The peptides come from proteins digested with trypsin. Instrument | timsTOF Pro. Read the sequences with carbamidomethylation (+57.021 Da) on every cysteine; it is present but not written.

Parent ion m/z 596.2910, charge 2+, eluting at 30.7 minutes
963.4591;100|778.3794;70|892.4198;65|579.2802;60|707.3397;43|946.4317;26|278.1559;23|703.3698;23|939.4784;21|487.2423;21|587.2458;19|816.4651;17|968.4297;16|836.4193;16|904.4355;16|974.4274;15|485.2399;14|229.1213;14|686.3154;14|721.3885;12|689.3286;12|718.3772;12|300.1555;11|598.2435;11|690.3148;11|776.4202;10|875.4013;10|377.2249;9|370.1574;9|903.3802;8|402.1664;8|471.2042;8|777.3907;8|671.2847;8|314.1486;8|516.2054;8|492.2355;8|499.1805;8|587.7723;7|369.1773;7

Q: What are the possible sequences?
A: DIANAQSDVMK, probability 99%

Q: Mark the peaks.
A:
ion	m/z
y9	963.4591
y7	778.3794
y8	892.4198
y5	579.2802
y6	707.3397
y9-NH3	946.4317
y2	278.1559
b5	485.2399
b2	229.1213
y6-H2O	689.3286
b3	300.1555
y6-NH3	690.3148
y8-NH3	875.4013
y3	377.2249
int AQSD	402.1664
int NAQ	314.1486
parent-NH3++	587.7723

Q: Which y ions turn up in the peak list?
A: y2, y3, y5, y6, y7, y8 and y9.